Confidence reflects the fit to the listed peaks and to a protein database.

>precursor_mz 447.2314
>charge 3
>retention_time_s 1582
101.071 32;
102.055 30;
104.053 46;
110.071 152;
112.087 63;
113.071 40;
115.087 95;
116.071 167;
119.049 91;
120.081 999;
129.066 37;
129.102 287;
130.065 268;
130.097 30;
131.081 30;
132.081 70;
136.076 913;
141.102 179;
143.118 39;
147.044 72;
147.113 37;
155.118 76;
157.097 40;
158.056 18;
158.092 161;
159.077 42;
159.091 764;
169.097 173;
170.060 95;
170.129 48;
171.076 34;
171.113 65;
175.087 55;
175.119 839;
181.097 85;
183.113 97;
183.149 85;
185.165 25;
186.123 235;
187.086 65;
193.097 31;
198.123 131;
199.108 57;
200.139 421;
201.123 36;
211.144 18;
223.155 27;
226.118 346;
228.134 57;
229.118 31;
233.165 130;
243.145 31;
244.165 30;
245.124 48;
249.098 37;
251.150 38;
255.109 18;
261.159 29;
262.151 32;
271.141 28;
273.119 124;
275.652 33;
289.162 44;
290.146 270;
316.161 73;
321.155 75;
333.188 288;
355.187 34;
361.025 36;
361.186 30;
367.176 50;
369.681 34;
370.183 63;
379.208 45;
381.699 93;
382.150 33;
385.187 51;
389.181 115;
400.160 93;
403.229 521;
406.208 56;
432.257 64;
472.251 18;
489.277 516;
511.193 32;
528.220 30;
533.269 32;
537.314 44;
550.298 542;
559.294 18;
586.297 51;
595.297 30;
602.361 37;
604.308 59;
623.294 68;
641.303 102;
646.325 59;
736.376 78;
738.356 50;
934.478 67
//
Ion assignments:
175.119  y1 +R
290.146  y2 +D
403.229  y3 +I
550.298  y4 +F
275.652  y4^2+
736.376  y5 +W
934.478  y7 +PT
406.208  b3 +[+57.0215]-YGK
604.308  b5 +PT
158.092  y1-NH3
273.119  y2-NH3
533.269  y4-NH3
389.181  b3-NH3
586.297  b5-H2O
193.097  a1
171.113  internal PT-CO
181.097  internal PT-H2O
186.123  internal GK
199.108  internal PT
201.123  internal ID-CO
229.118  internal ID
233.165  internal FI-CO
261.159  internal FI
367.176  internal PTW-H2O
385.187  internal PTW
112.087  imm(R-NH3)
120.081  imm(F)
136.076  imm(Y)
159.091  imm(W)
Assignment: [+57.0215]-YGKPTWFIDR
Reliability: uncertain
Next best: YGK[+57.0215]PTWFIDR, outside chance
The doubt is over which residue is modified.
Neutral mass: 1338.672 Da

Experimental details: The specimen is from Aliivibrio salmonicida LFI1238. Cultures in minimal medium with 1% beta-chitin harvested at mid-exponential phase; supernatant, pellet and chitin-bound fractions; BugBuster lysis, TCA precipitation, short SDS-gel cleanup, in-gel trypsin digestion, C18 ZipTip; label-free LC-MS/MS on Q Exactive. Sample details: strain: LFI1238; medium: minimal medium with 1% beta-chitin as sole carbon source; time: mid-exponential phase. Digestion protease: trypsin. The measurements used Q Exactive as the mass spectrometer and HCD for fragmentation.